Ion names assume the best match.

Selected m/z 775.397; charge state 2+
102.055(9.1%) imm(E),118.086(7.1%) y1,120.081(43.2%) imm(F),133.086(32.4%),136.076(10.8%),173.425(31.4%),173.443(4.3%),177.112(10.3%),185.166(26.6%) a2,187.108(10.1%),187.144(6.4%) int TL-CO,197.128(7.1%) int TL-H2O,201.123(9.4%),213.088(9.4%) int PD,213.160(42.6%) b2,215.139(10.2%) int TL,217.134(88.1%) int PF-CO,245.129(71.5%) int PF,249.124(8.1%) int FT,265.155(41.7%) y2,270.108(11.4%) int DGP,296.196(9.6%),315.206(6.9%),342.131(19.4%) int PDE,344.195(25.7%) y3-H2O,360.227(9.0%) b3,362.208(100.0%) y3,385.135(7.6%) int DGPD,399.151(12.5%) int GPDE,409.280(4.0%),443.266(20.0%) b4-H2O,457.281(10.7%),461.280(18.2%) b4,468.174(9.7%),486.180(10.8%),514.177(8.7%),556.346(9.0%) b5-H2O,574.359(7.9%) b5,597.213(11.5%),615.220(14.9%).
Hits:
  VLFTLTDGPDEPFV, confident
PTMs: none | Intensity explained: 76% | Bond coverage: 7 of 13 | Measured neutral mass: 1548.779 Da | Order taken from the database: V1-L2, T6-E11

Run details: Origin (species): Arabidopsis thaliana. Conditions of this sample: strain: T87 cell line; material: cultured cells; genotype: stably expressing 3xFLAG-10xHis-NRPE1 and GFP; extract: anti-FLAG affinity purified Pol V complex; medium: JPL3 medium. The protease used was trypsin. These are HCD spectra acquired on Q Exactive.